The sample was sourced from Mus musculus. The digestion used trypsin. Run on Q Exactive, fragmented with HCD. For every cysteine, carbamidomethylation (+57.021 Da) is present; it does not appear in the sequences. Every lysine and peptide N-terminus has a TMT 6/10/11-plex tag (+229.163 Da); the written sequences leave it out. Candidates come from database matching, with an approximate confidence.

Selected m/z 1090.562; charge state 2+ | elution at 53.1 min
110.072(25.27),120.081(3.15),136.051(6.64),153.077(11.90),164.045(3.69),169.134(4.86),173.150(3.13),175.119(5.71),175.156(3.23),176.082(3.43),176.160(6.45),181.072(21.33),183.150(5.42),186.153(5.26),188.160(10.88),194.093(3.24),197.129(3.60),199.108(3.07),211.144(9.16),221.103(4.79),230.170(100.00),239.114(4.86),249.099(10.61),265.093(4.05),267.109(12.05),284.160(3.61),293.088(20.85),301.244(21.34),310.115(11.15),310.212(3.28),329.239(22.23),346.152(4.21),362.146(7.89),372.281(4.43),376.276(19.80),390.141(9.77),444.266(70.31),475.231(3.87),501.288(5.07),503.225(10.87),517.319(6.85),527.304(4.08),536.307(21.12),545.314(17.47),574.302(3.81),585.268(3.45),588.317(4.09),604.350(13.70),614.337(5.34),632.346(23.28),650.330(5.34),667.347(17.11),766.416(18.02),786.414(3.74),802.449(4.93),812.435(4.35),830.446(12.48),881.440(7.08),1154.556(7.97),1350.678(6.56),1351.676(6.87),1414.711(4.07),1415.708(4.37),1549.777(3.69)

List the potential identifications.
VDTSPTPVSWDVMCK, very strong

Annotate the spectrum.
{"tag ion": 230.170, "b2": 444.266, "b4": 632.346, "b1": 329.239, "a1": 301.244, "y2": 536.307, "y1": 376.276, "y4": 766.416, "b3": 545.314, "y3": 667.347, "a4": 604.350, "b6": 830.446, "y7": 1154.556, "y5": 881.440, "y9 M+1": 1351.676, "a3": 517.319, "y9": 1350.678, "b4-H2O": 614.337, "a6": 802.449, "internal-PV-CO": 169.134, "b11 M+1": 1415.708, "b6-H2O": 812.435, "b3-H2O": 527.304, "b11": 1414.711, "internal-PVS": 284.160, "internal-PV": 197.129, "internal-PVSWD": 585.268, "internal-PT": 199.108}

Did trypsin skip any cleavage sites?
No.

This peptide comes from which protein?
NADH dehydrogenase [ubiquinone] 1 beta subcomplex subunit 8, mitochondrial (Ndufb8, Q9D6J5), residues 117 to 131 (other genes whose proteins hold it: 1).

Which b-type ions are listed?
b1, b2, b3, b4, b6 and b11.

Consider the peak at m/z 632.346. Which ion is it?
Identity of m/z 632.346: b4 - the first 4 residues (VDTS), charge 1+.